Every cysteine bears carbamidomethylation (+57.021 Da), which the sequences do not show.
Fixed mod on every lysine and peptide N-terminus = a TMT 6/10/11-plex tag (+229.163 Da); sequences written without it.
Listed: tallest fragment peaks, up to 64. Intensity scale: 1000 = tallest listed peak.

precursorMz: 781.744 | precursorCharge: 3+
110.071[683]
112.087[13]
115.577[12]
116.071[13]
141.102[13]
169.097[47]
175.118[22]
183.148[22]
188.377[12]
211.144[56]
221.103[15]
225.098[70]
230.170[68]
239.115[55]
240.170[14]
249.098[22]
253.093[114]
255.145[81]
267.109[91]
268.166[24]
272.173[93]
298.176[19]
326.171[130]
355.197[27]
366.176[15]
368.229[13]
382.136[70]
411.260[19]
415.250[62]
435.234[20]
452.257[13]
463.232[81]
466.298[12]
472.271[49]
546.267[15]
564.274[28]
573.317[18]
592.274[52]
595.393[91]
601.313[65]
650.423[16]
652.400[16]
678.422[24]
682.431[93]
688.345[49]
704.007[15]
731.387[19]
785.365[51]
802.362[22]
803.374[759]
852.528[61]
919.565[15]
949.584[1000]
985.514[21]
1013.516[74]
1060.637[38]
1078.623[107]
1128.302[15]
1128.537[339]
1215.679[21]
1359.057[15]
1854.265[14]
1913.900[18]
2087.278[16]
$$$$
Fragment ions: 175.12 (y1), 272.17 (y2), 595.39 (y5), 682.43 (y6), 852.53 (y8), 949.58 (y9), 1078.62 (y10), 1215.68 (y11), 415.25 (b2), 472.27 (b3), 601.31 (b4), 688.35 (b5), 803.37 (b6), 1013.52 (b8), 1128.54 (b9), 255.15 (y2-NH3), 368.23 (y3-NH3), 785.37 (b6-H2O), 573.32 (a4), 985.51 (a8), 141.10 (internal-PA-CO), 169.10 (internal-PA), 183.15 (internal-PL-CO), 211.14 (internal-PL), 225.10 (internal-DH-CO), 239.12 (internal-HE-CO), 249.10 (internal-HE-H2O), 253.09 (internal-DH), 267.11 (internal-HE), 268.17 (internal-PAV), 298.18 (internal-SPL), 326.17 (internal-DPL), 355.20 (internal-PAVS), 366.18 (internal-LDH), 382.14 (internal-DHE), 411.26 (internal-SPLL), 463.23 (internal-PLDH), 592.27 (internal-PLDHE), 110.07 (H immonium), 112.09 (R-NH3 immonium), 230.17 (intact tag)
Peptide matches:
1) GQGESDPLDHEPAVSPLLPR (99%)
Modifications: only the fixed ones; Molecular formula: C99[13C]4H164N27[15N]O34; Theoretical neutral mass: 2342.2069 Da; Share of listed intensity explained: 92%; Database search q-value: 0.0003; Residues whose order the peaks leave open: G1-Q2, P7-L8, A13-V14, P16-L18

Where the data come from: The sample was taken from Homo sapiens. Lysate mix (HEK293, K-562, placenta, HepG2) incubated with kinobeads and inhibitor dose series (30 uM start, 5-fold dilution); TMT labelled, no offline fractionation, Orbitrap LC-MS/MS. The sample: material: lysate mix of HEK293, K-562, HepG2 cells and placenta; method: kinobeads pull-down, TMT labelled. Protease for the digest: trypsin.